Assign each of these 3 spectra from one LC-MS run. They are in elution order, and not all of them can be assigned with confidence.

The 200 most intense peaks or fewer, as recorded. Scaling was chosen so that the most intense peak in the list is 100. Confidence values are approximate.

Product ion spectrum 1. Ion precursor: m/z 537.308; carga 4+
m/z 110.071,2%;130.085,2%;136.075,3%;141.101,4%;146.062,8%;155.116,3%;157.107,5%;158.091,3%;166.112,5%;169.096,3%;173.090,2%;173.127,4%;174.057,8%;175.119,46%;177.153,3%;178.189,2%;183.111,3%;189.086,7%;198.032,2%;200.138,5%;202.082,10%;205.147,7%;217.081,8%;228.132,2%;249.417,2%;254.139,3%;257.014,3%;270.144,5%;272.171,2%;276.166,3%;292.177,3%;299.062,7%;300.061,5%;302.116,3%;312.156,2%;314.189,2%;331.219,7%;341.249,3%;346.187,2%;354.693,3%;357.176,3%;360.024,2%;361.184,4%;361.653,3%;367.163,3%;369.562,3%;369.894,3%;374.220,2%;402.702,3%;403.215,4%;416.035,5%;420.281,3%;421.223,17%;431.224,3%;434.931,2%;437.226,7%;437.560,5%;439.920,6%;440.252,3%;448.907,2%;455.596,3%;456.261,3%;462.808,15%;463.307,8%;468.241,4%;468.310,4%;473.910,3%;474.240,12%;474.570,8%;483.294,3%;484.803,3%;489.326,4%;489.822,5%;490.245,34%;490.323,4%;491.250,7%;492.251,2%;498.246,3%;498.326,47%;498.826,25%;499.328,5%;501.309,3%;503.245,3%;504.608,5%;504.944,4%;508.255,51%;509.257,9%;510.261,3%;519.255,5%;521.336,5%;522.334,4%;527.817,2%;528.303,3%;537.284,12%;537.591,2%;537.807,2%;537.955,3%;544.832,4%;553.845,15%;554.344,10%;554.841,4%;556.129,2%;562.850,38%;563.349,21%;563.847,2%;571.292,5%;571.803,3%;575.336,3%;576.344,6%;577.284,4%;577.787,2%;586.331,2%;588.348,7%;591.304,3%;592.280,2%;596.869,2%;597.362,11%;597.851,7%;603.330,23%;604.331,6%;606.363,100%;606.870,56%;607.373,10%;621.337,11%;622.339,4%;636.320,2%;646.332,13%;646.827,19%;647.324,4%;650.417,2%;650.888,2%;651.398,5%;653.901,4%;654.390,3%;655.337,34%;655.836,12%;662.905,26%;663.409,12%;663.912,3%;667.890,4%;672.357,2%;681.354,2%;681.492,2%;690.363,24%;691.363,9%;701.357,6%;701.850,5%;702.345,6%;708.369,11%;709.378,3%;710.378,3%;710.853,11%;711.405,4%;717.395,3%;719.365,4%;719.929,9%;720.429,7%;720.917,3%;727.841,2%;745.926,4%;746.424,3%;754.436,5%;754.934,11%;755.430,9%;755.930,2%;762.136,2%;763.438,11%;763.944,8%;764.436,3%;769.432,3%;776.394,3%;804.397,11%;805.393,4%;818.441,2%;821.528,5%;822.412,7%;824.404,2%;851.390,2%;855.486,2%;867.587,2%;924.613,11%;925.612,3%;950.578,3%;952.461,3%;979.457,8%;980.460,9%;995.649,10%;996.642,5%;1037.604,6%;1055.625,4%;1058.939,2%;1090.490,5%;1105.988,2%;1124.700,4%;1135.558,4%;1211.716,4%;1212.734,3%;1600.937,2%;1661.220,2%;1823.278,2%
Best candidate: (+32.06)-TASESISNLSEAGSVK(+32.06)K(+32.06)GER (probable)
Modified residues: a deuterated dimethyl label on the N-terminus, a deuterated dimethyl label on K16 and a deuterated dimethyl label on K17
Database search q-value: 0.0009
Protein: CAP-Gly domain-containing linker protein 1 (Clip1, Q922J3)
Annotation: y11(2+) = 606.363, y11(2+) M+1 = 606.870, b5 = 508.255, y9(2+) = 498.326, y1 = 175.119, y10(2+) = 562.850, b5-18 = 490.245, y12(2+) = 662.905, y9(2+) M+1 = 498.826, b7-18 = 690.363, b6-18 = 603.330, y10(2+) M+1 = 563.349, b4 = 421.223, y10-18(2+) = 553.845, y8(2+) = 462.808, y12(2+) M+1 = 663.409, b8-18 = 804.397, b7 = 708.369, y11-18(2+) = 597.362, y14-17(2+) = 754.934, y8 = 924.613, b6 = 621.337, y14(2+) = 763.438, y9 = 995.649, y11(2+) M+2 = 607.373, internal SN = 202.082, y10-18(2+) M+1 = 554.344, y13(2+) = 719.929, y14-17(2+) M+1 = 755.430, b7-18 M+1 = 691.363, b5 M+1 = 509.257, y14(2+) M+1 = 763.944, y8(2+) M+1 = 463.307, internal SE = 217.081, b2 = 205.147, y11-17(2+) = 597.851, b5-18 M+1 = 491.250, internal SE-28 = 189.086, y13(2+) M+1 = 720.429, b8 = 822.412, b6-18 M+1 = 604.331, internal NL-28 = 200.138, y4 = 521.336, y1-18 = 157.107, y14-18(2+) = 754.436, y9(2+) M+2 = 499.328, y13-17(2+) = 711.405, y3 = 361.184, y12-18(2+) = 653.901, b8-18 M+1 = 805.393, y10-18(2+) M+2 = 554.841, y11 = 1211.716, y10 = 1124.700, b6 M+1 = 622.339, b4-18 = 403.215, y9-18(2+) = 489.326, a2 = 177.153, y12-17(2+) = 654.390, b5 M+2 = 510.261, y8 M+1 = 925.612, b3 = 292.177, y12(2+) M+2 = 663.912, y5(2+) = 341.249, b7 M+1 = 709.378, b7 M+2 = 710.378, y1-17 = 158.091, y5 = 681.492, internal NL = 228.132, y14-17(2+) M+2 = 755.930, y7 = 867.587, b5-18 M+2 = 492.251, y10(2+) M+2 = 563.847

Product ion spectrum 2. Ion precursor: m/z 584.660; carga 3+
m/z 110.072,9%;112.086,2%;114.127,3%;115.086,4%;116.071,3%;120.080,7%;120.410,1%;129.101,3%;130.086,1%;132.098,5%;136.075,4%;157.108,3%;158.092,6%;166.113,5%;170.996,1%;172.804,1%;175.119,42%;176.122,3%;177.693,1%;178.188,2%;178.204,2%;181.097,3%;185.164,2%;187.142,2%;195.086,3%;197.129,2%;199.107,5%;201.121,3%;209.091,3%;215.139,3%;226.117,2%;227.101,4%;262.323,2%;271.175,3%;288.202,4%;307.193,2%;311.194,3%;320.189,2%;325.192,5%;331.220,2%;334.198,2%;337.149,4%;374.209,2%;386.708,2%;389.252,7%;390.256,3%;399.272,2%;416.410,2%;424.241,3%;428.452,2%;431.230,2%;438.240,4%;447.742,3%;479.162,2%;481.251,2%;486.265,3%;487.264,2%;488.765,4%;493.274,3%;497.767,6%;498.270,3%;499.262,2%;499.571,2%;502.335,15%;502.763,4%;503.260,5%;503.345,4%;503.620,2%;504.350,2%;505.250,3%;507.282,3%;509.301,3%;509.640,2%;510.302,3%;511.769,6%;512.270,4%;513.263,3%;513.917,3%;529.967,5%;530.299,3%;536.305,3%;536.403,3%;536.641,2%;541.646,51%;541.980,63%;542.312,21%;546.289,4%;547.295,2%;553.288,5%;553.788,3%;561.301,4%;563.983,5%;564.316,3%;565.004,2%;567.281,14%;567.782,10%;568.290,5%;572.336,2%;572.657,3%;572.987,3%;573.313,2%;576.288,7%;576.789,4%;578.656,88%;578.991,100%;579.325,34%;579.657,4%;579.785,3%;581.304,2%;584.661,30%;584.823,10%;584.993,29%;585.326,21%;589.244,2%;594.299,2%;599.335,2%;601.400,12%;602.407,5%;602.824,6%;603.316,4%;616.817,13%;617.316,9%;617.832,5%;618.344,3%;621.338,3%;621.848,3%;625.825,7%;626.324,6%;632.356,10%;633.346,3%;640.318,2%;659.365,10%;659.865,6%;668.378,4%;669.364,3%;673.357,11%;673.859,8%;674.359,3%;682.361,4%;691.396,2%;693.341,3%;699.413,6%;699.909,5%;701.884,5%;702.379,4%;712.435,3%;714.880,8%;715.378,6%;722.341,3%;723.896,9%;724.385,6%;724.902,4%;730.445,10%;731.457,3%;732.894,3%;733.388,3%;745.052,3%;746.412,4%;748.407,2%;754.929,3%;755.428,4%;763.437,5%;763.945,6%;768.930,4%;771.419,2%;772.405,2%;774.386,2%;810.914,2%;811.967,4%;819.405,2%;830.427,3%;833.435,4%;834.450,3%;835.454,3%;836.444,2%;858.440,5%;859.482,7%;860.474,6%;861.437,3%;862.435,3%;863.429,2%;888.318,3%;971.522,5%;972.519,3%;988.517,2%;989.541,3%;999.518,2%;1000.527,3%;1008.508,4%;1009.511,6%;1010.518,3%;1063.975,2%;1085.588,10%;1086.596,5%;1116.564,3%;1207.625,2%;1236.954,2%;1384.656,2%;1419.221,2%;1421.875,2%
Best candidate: EPQK(+28.03)RPEEEVLTLR (probable)
Modified residues: dimethylation on K4
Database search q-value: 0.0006
Protein: Eukaryotic translation initiation factor 5B (Eif5b, Q05D44)
Annotation: precursor-18(3+) M+1 = 578.991, precursor-18(3+) = 578.656, y13(3+) M+1 = 541.980, y13(3+) = 541.646, y1 = 175.119, precursor-18(3+) M+2 = 579.325, precursor(3+) = 584.661, precursor(3+) M+1 = 584.993, y13(3+) M+2 = 542.312, precursor(3+) M+2 = 585.326, y4 = 502.335, b9-18(2+) = 567.281, b10-18(2+) = 616.817, y5 = 601.400, b11-18(2+) = 673.357, y6 = 730.445, b9-18(2+) M+1 = 567.782, y9 = 1085.588, b10-18(2+) M+1 = 617.316, b12-18(2+) = 723.896, b11-18(2+) M+1 = 673.859, y7 = 859.482, y3 = 389.252, b9(2+) = 576.288, b10(2+) = 625.825, b12-17(2+) = 724.385, y11(2+) = 699.413, y1-17 = 158.092, y12(2+) M+1 = 763.945, b8(2+) = 511.769, b10(2+) M+1 = 626.324, b5-18(2+) = 325.192, y12(2+) = 763.437, y8-17 = 971.522, b8-17(2+) = 503.260, y9 M+1 = 1086.596, y11(2+) M+1 = 699.909, y5 M+1 = 602.407, a2 = 199.107, b9(2+) M+1 = 576.789, b11(2+) = 682.361, b8-18(2+) = 502.763, b8(2+) M+1 = 512.270, y2 = 288.202, b2 = 227.101, b7-18(2+) = 438.240, precursor-18(3+) M+3 = 579.657, y12-17(2+) M+1 = 755.428, b3-18 = 337.149, y13(2+) = 811.967, b12(2+) = 732.894, b4-18 = 493.274, internal LT = 215.139, y2-17 = 271.175, y1 M+1 = 176.122, y12-17(2+) = 754.929, y6-18 = 712.435, y8-17(2+) = 486.265, b11-18(2+) M+2 = 674.359, y10(2+) = 621.338, y8-17 M+1 = 972.519, y1-18 = 157.108, b2-18 = 209.091, y3 M+1 = 390.256, b5(2+) = 334.198, b6-17(2+) = 374.209, y8 = 988.517, internal LT-28 = 187.142, R-17 immonium = 112.086, internal PQ = 226.117, internal LT-18 = 197.129

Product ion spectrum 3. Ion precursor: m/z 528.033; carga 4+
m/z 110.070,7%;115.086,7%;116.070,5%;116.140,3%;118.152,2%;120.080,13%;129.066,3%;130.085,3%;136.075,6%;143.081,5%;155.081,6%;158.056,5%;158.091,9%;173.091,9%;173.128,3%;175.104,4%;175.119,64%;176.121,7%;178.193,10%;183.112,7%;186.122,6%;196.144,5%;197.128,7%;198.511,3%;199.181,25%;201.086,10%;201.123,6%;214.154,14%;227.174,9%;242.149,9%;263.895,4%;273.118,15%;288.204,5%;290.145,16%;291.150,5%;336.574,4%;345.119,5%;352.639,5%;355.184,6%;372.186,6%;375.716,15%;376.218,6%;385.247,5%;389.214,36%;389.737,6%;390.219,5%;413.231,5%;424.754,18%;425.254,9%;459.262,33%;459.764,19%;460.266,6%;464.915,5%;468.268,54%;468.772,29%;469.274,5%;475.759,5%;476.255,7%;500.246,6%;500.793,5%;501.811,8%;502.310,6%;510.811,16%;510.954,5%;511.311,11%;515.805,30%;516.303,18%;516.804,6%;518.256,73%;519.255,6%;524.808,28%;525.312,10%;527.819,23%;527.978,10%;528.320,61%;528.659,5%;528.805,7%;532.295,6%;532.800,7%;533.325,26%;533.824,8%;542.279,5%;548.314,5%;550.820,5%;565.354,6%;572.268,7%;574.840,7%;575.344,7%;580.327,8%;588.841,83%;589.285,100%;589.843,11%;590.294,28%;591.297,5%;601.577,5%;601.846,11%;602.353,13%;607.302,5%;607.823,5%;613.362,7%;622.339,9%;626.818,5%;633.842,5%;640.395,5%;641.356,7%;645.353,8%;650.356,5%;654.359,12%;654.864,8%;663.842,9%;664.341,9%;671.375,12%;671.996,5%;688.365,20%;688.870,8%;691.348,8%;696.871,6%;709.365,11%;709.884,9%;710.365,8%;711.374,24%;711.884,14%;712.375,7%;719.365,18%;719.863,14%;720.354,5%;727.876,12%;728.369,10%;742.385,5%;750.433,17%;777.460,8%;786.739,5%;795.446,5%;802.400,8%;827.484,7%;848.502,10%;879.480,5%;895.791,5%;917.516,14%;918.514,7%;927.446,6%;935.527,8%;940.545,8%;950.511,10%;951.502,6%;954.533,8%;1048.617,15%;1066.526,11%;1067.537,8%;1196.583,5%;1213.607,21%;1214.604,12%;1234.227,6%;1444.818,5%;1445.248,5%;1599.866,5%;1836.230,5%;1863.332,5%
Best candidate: IIAAK(+28.03)DHASIQMNVAEVDR (favoured)
Annotation: y5 = 589.285, b11(2+) = 588.841, y4 = 518.256, y1 = 175.119, b9(2+) = 468.268, y3 = 389.214, b9-18(2+) = 459.262, b10-18(2+) = 515.805, b9(2+) M+1 = 468.772, b10(2+) = 524.808, y5 M+1 = 590.294, a2 = 199.181, b13(2+) = 711.374, y6 = 688.365, b9-18(2+) M+1 = 459.764, b10-18(2+) M+1 = 516.303, b8(2+) = 424.754, y2 = 290.145, y2-17 = 273.118, b10 = 1048.617, b9-18 = 917.516, internal IQ-28 = 214.154, b12(2+) = 654.359, b10(2+) M+1 = 525.312, internal AE = 201.086, b8 = 848.502, y1-17 = 158.091, internal AE-28 = 173.091, b2 = 227.174, internal IQ = 242.149, b8(2+) M+1 = 425.254, y7 = 802.400, b12(2+) M+1 = 654.864, b12-18(2+) = 645.353, b7 = 777.460, b9 = 935.527, b11-17(2+) = 580.327, H immonium = 110.070, y1 M+1 = 176.121, internal AA-28 = 115.086, b9-18 M+1 = 918.514, internal SI-18 = 183.112, y5-17 = 572.268, y4 M+1 = 519.255, y3-17 = 372.186, b9-18(2+) M+2 = 460.266, internal SI = 201.123, b10-18(2+) M+2 = 516.804, y4-18 = 500.246, internal AA = 143.081, y5 M+2 = 591.297, b9(2+) M+2 = 469.274, b6 = 640.395, y2 M+1 = 291.150, y3 M+1 = 390.219, internal SI-28 = 173.128

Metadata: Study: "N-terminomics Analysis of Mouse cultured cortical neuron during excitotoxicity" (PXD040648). Sample species: Mus musculus. Experimental condition: strain: C57BL/6; material: primary cortical neurons (embryonic, 7 days in vitro); medium: neurobasal medium with B27; extract: N-terminal peptide enrichment (TAILS); fraction: fraction 2. Protein cleavage by trypsin. Instrument used: LTQ Orbitrap. Fragmentation used: HCD.